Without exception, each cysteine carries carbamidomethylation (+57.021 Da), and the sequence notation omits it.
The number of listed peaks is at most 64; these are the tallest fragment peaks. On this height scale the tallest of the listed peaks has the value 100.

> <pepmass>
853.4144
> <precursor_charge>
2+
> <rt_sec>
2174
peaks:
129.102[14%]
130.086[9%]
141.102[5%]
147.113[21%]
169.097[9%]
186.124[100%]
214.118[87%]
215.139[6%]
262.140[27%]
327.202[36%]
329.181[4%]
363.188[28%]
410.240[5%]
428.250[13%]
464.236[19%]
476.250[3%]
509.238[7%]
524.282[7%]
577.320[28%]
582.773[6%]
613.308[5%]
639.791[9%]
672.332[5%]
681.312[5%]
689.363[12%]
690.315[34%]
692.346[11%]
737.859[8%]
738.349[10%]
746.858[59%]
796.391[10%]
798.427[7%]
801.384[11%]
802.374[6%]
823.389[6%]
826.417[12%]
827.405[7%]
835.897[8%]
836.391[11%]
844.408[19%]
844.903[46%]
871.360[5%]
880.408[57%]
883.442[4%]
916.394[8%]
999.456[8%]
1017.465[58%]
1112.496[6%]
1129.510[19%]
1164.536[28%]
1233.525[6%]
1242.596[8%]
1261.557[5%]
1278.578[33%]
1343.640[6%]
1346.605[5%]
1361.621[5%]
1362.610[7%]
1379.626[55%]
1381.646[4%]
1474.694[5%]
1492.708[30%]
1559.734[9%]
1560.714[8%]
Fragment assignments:
ion	m/z
a2+	186.124
b2+	214.118
y13++	746.858
y9+	1017.465
y8+	880.408
y12+	1379.626
prec-NH3++	844.903
b3+	327.202
y12++	690.315
y11+	1278.578
y13+	1492.708
y10+	1164.536
y3+	363.188
y5+	577.320
y2+	262.140
y1+	147.113
prec-H2O++	844.408
b10+	1129.510
y4+	464.236
y1-H2O+	129.102
b4+	428.250
b7+	826.417
b6+	689.363
y6+	692.346
y13-NH3++	738.349
y14++	796.391
y1-NH3+	130.086
y11++	639.791
y13-H2O++	737.859
b11+	1242.596
y9-H2O+	999.456
b5-H2O+	524.282
y9++	509.238
y12-NH3+	1362.610
a7+	798.427
int(LT)	215.139
y10++	582.773
b12+	1343.640
y7+	823.389
b4-H2O+	410.240
y13-H2O+	1474.694
y11-NH3+	1261.557
y12-H2O++	681.312
y12-H2O+	1361.621
int(LTN)	329.181
b8+	883.442
int(LTNF)	476.250
Peptide: NVLTNFHGMDLTTDK, 99%
Monoisotopic mass: 1704.8141 Da; Share of listed intensity explained: 89%; Bond coverage: 14 of 14; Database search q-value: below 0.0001; Residues whose order the peaks leave open: none

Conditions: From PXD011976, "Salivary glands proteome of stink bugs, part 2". Sample source (organism): Nezara viridula. Recorded for this sample: material: salivary glands; sex and stage: mature female; extract: soluble protein extract, trypsin digest. Digested with trypsin. The instrument in this experiment was Q Exactive Plus.